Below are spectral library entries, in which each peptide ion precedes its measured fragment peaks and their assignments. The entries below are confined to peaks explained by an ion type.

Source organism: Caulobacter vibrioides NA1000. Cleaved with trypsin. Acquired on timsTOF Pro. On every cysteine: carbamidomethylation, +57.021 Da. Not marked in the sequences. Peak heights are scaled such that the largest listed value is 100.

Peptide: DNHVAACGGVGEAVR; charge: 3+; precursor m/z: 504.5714
258.109 5 int. GEA
328.194 1 y3-NH3
345.227 12 y3
367.135 9 b3
432.672 2 b9-H2O(2+)
438.208 3 a4
441.674 2 b9(2+)
449.183 2 b4-NH3
456.255 1 y4-H2O
466.207 12 b4
474.267 5 y4
479.731 3 y10-NH3(2+)
509.242 2 a5
520.210 1 b5-NH3
531.288 100 y5
537.242 19 b5
580.281 5 a6
590.274 3 b6-H2O
591.250 2 b6-NH3
608.278 15 b6
630.350 6 y6
687.376 5 y7
726.388 2 y8-H2O
744.401 26 y8
768.304 9 b7
854.360 1 a9
882.351 27 b9
Conf.: firm

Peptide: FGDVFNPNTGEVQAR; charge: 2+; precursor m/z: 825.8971
246.153 3 y2
320.121 18 b3
361.187 3 int. VFN
374.212 5 y3
391.200 20 a4
419.191 23 b4
473.213 2 int. FNPN
548.256 5 b5-H2O
566.258 13 b5
616.808 4 y11(2+)
659.343 9 y6
663.277 16 b6-NH3
680.304 38 b6
752.375 3 y14(2+)
760.398 3 y7
816.896 17 p-H2O(2+)
874.434 4 y8
971.492 13 y9
1085.537 45 y10
1232.606 15 y11
1650.789 100 p
Conf.: firm